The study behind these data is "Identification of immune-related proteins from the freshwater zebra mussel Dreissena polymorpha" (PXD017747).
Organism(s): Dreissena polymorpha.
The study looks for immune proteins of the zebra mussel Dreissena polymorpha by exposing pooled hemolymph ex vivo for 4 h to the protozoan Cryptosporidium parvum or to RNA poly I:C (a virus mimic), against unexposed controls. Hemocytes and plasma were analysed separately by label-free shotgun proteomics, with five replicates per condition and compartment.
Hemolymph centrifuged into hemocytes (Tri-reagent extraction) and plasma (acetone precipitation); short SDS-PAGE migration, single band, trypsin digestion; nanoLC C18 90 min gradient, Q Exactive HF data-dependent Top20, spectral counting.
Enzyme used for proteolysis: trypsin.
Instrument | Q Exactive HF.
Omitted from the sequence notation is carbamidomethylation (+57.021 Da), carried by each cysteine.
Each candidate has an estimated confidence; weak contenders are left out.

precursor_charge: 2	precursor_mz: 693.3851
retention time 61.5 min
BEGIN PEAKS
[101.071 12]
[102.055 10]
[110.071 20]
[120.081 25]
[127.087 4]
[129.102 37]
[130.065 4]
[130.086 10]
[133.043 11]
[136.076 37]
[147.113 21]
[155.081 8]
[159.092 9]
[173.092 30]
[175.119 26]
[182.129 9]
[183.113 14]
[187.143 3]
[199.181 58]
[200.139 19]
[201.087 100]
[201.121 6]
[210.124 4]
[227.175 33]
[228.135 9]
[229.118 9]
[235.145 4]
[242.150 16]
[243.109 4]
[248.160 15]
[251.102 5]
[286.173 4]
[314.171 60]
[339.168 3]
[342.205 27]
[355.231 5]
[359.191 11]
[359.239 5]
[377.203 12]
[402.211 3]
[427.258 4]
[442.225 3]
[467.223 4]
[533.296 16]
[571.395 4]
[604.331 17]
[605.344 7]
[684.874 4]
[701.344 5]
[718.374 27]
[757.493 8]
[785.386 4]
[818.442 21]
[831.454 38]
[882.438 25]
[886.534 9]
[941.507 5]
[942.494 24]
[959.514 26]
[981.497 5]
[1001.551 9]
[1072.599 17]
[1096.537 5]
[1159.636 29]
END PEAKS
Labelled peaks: y1 +K (147.11) | y2 +T (248.16) | y3 +E (377.20) | y5 +GV (533.30) | y6 +A (604.33) | y7 +N (718.37) | y8 +L (831.45) | y9 +Q (959.51) | y10 +L (1072.60) | b2 +AE (201.09) | b3 +L (314.17) | b4 +L (427.26) | y1-H2O (129.10) | y1-NH3 (130.09) | y3-H2O (359.19) | y7-NH3 (701.34) | y9-H2O (941.51) | y9-NH3 (942.49) | a2 (173.09) | a3 (286.17) | p-NH3++ (684.87) | int. LL-CO (199.18) | int. LL (227.18) | int. VE (229.12) | int. LQ (242.15) | int. NAG (243.11) | int. LLQ (355.23) | immonium Q (101.07) | immonium E (102.06)
Candidate peptides:
  AELLQLNAGVETK [toss-up]
  AEILQLNAGVETK [toss-up]
Neutral mass: 1384.756 Da
Apparently also in the isolation window: QVSADESVLVIAR, 2+, precursor 693.88. Ions: y1 (175.12) | b2 (228.14) | y3 (359.24) | y5 (571.40) | y7 (757.49) | y8 (886.53) | y11 (1159.64)